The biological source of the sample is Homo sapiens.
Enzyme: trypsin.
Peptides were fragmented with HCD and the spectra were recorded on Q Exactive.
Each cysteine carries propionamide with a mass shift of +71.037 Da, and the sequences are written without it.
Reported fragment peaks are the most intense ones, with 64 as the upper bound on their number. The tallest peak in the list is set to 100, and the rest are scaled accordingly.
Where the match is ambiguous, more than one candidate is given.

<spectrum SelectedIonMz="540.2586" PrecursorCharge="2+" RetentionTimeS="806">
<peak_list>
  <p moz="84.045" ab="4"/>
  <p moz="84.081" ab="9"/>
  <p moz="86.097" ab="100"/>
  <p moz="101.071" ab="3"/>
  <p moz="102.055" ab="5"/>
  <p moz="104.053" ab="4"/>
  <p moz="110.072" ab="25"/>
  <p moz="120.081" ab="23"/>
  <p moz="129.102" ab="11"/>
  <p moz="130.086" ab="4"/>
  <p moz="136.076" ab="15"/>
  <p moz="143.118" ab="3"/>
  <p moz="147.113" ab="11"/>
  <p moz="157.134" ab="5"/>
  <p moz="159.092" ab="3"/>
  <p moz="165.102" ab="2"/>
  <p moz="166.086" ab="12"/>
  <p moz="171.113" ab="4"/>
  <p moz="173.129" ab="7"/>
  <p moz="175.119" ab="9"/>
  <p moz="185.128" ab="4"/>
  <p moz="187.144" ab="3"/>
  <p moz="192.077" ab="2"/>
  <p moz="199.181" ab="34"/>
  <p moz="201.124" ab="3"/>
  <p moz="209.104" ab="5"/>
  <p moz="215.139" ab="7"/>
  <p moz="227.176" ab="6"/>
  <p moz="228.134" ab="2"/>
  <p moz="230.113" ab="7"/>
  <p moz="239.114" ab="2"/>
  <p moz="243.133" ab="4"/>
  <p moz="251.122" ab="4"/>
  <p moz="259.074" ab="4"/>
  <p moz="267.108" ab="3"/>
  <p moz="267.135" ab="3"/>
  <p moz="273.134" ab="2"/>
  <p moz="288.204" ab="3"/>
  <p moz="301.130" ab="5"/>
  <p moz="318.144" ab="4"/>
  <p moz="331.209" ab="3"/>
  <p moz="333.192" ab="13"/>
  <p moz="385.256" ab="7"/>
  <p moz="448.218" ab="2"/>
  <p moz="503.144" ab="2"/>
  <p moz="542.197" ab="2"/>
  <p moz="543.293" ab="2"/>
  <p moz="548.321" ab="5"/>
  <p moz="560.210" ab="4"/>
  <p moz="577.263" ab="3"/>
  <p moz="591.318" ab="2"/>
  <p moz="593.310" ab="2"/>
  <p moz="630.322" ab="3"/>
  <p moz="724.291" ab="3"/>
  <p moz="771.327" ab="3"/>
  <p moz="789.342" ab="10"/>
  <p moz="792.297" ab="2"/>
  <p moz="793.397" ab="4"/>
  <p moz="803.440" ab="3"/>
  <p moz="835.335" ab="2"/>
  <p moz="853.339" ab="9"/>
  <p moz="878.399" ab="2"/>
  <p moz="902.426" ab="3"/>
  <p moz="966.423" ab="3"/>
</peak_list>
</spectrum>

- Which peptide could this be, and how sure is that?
  LIEM[+15.9949]EDWK - 0.99

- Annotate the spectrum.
  84.045	imm E-H2O
84.081	imm K-NH3
86.097	imm L/I
102.055	imm E
104.053	imm M
129.102	y1-H2O+
130.086	y1-NH3+
147.113	y1+
159.092	imm W
199.181	a2+
215.139	int IE-CO
227.176	b2+
243.133	int IE
333.192	y2+
448.218	y3+
577.263	y4+
724.291	y5+
789.342	y6-CH4SO+
835.335	y6-H2O+
853.339	y6+
902.426	y7-CH4SO+
966.423	y7+

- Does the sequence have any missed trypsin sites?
  No site was missed.

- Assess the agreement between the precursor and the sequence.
  The theoretical value, m/z 540.2575, yields a relative error of +2.0 ppm.

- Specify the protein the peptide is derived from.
  Fibrinogen beta chain (FGB, P02675), residues 341 to 348.

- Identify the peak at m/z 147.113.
  You are looking at y1+ at m/z 147.113, which corresponds to the last residue (K), charge 1+.